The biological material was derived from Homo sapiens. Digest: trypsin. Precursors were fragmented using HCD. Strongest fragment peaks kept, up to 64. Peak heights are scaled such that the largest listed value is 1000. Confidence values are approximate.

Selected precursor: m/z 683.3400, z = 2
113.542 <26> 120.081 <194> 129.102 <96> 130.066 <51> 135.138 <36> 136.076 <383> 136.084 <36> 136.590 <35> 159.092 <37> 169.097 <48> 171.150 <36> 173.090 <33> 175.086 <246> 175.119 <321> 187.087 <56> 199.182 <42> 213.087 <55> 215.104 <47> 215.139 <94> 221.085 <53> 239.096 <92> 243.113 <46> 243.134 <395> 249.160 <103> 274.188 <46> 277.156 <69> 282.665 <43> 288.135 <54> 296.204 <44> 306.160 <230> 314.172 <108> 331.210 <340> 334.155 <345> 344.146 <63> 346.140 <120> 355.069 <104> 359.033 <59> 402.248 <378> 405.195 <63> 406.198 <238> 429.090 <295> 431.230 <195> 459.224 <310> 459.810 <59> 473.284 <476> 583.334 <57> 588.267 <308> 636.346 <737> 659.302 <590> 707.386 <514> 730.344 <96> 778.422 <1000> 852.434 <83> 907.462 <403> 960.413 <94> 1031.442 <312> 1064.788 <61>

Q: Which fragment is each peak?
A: 175.12 [y1 +R], 274.19 [y2 +V], 331.21 [y3 +G], 402.25 [y4 +A], 473.28 [y5 +A], 636.35 [y6 +Y], 707.39 [y7 +A], 778.42 [y8 +A], 907.46 [y9 +E], 346.14 [b3 +[Gln->pyro-Glu]-QAY], 459.22 [b4 +L], 588.27 [b5 +E], 659.30 [b6 +A], 730.34 [b7 +A], 431.23 [a4], 215.14 [internal-LE-CO], 243.13 [internal-LE], 249.16 [internal-YL-CO], 277.16 [internal-YL], 314.17 [internal-LEA], 406.20 [internal-YLE], 136.08 [imm Y]

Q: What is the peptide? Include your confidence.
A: [Gln->pyro-Glu]-QAYLEAAYAAGVR (probable)

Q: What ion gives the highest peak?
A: Ion y8 is the peak at m/z 778.422: the last 8 residues (AAYAAGVR), charge 1+.

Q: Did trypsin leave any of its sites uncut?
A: Zero.

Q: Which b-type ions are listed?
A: b3, b4, b5, b6 and b7.